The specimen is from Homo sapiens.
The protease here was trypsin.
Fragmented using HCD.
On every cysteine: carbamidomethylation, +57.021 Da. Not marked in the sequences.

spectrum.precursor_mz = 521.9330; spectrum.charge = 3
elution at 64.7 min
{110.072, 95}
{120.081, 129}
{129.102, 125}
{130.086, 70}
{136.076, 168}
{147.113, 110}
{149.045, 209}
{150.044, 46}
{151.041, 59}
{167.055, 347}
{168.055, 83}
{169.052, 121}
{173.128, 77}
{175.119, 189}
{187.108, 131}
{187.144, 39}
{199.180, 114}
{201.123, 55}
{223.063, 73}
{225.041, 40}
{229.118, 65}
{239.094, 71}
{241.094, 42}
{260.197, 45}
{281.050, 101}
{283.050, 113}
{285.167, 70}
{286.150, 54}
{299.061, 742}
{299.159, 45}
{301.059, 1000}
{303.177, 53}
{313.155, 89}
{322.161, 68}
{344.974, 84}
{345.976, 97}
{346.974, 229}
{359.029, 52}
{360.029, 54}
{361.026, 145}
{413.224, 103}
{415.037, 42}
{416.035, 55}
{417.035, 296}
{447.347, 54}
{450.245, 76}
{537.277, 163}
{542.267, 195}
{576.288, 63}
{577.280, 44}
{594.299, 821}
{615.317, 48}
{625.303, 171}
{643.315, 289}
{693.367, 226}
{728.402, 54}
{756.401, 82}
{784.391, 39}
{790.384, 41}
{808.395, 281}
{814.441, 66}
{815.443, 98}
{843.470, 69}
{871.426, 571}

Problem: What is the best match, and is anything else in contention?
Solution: RQQETLDVGSFQR
Est. probability: 0.99

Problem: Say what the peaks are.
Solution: y5 = 594.299, b7 = 871.426, b5 = 643.315, y7 = 808.395, y6 = 693.367, b4 = 542.267, y1 = 175.119, b5-18 = 625.303, y4 = 537.277, imm F = 120.081, b3 = 413.224, b5-18^2+ = 313.155, b6 = 756.401, y3 = 450.245, b2 = 285.167, b5^2+ = 322.161, y10^2+ = 576.288, a6 = 728.402, y2-17 = 286.150, y2 = 303.177, a5 = 615.317, y7-18 = 790.384

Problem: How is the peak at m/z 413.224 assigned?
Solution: m/z: 413.224 | Ion: b3 | Description: the first 3 residues (RQQ), charge 1+